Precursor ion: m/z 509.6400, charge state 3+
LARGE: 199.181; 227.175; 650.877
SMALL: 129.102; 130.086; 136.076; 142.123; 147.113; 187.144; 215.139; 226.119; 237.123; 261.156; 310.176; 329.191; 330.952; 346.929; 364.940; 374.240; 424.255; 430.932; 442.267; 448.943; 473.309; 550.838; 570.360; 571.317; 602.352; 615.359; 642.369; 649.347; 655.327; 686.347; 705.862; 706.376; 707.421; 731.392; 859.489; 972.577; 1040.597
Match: LLAEKLKEEVINK 90%
Modifications: none | Protein: Cilia- and flagella-associated protein 36 (CFAP36, Q96G28) | Position in protein: 330-342 | Taxon: Homo sapiens | Observed mass: 1525.898 Da | Order not fixed by the main ion series: none
Annotation:
y(1)-18 129.102
y(1)-17 130.086
y(1) 147.113
a(2) 199.181
b(2) 227.175
y(2) 261.156
y(3) 374.240
int. LAEK 442.267
y(4) 473.309
y(9)^2 550.838
y(5) 602.352
y(10)^2 615.359
y(11)-17^2 642.369
y(11)^2 650.877
y(12)^2 707.421
y(6) 731.392
y(7) 859.489
y(8) 972.577

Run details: Sample species: Homo sapiens. Enzyme used for proteolysis: trypsin. Ion dissociation was performed by HCD.